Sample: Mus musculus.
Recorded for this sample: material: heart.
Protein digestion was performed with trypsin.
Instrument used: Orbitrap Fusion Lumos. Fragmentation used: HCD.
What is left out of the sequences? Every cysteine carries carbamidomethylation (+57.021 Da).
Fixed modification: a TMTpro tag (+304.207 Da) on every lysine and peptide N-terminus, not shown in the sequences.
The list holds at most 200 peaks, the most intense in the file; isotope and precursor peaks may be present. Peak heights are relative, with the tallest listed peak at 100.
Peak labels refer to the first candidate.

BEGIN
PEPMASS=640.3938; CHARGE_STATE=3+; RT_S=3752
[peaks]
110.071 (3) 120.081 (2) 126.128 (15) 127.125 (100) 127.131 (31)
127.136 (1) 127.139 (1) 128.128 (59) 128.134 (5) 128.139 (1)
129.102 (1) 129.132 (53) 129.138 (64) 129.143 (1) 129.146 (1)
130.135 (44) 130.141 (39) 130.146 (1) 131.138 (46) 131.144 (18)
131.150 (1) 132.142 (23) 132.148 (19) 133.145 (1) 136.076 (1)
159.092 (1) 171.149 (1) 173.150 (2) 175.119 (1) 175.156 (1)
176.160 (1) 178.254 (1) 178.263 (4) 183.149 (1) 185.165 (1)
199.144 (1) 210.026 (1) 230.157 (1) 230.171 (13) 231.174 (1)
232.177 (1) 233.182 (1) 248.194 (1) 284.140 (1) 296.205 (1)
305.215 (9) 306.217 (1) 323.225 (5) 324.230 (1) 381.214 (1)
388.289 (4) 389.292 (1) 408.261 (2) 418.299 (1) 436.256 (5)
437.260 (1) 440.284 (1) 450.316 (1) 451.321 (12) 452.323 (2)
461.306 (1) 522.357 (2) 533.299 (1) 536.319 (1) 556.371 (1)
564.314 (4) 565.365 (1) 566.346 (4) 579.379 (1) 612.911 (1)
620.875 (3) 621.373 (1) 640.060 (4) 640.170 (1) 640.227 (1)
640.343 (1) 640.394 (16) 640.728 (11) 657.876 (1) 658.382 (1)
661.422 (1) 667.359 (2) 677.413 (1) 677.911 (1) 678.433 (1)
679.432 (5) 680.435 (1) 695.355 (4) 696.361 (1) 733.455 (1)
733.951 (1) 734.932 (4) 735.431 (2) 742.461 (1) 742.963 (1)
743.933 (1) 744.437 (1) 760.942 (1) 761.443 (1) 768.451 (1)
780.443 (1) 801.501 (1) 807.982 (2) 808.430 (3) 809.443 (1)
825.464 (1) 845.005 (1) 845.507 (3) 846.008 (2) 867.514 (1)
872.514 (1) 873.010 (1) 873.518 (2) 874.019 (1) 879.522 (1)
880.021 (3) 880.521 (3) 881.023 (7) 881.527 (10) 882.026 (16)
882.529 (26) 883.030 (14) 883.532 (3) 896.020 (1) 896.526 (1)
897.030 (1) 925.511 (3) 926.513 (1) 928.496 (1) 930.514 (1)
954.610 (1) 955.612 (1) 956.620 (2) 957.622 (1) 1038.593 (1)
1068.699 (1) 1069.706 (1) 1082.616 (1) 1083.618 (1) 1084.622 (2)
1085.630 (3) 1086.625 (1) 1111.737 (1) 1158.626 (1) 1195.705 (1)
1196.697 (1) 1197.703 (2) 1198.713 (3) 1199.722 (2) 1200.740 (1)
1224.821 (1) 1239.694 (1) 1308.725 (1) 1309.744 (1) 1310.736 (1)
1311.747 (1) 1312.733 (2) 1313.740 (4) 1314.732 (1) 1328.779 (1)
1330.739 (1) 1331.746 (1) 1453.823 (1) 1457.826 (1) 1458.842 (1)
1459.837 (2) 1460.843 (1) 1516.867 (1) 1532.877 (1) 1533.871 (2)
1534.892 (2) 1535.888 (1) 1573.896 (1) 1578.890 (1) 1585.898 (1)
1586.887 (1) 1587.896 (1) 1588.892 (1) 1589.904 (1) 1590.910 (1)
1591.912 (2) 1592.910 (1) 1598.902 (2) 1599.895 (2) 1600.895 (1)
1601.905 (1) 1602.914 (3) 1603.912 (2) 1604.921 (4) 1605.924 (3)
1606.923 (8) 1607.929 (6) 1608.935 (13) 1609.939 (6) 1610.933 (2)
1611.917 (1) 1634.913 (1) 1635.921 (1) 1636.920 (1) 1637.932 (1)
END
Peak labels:
451.321	y1+ +K
566.346	y2+ +D
679.432	y3+ +L
1111.737	y4+ +K
556.371	y4++
1224.821	y5+ +L
612.911	y5++
678.433	y6++ +M
742.461	y7++ +Q
436.256	b1+ +M
564.314	b2+ +Q
695.355	b3+ +M
620.875	b5++ +LK
677.413	b6++ +L
734.932	b7++ +D
661.422	y3-H2O+
733.455	y7-H2O++
733.951	y7-NH3++
408.261	a1+
536.319	a2+
667.359	a3+
640.394	precursor+++
305.215	cleaved tag
126.128	tag reporter
127.125	tag reporter
127.131	tag reporter
127.136	tag reporter
127.139	tag reporter
128.128	tag reporter
128.134	tag reporter
128.139	tag reporter
129.132	tag reporter
129.138	tag reporter
129.143	tag reporter
130.135	tag reporter
130.141	tag reporter
130.146	tag reporter
131.138	tag reporter
131.144	tag reporter
131.150	tag reporter
132.142	tag reporter
132.148	tag reporter
133.145	tag reporter
306.217	cleaved tag isotope
437.260	b1+ isotope
452.323	y1+ isotope
621.373	b5++ isotope
640.728	precursor+++ isotope
677.911	b6++ isotope
680.435	y3+ isotope
696.361	b3+ isotope
735.431	b7++ isotope
742.963	y7++ isotope
Suggested sequence: MQMLKLDK
Reliability: 0.99
Modified residues: only the fixed ones; Formula: C67[13C]21H154N14[15N]6O21S2; Calculated mass: 1918.1565 Da; Precursor mass error: +1.6 ppm; Explained intensity: 68%; Stretches of unproven order: none